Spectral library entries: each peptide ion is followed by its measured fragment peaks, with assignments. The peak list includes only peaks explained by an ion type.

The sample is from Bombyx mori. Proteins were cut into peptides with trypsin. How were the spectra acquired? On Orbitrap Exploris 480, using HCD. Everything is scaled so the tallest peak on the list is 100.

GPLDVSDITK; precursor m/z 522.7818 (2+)
• 127.087 → 95 <a2+>;
• 129.102 → 56 <y1-H2O+>;
• 130.086 → 22 <y1-NH3+>;
• 147.113 → 34 <y1+>;
• 155.082 → 100 <b2+>;
• 201.124 → 6 <internal LD-CO>;
• 215.103 → 9 <internal DV>;
• 229.119 → 24 <internal LD>;
• 240.171 → 6 <a3+>;
• 248.161 → 25 <y2+>;
• 268.166 → 10 <b3+>;
• 326.173 → 8 <internal PLD>;
• 361.247 → 12 <y3+>;
• 383.194 → 8 <b4+>;
• 476.270 → 6 <y4+>;
• 563.304 → 24 <y5+>;
• 662.377 → 22 <y6+>;
• 777.400 → 47 <y7+>;
• 890.484 → 31 <y8+>
Est. probability: 99%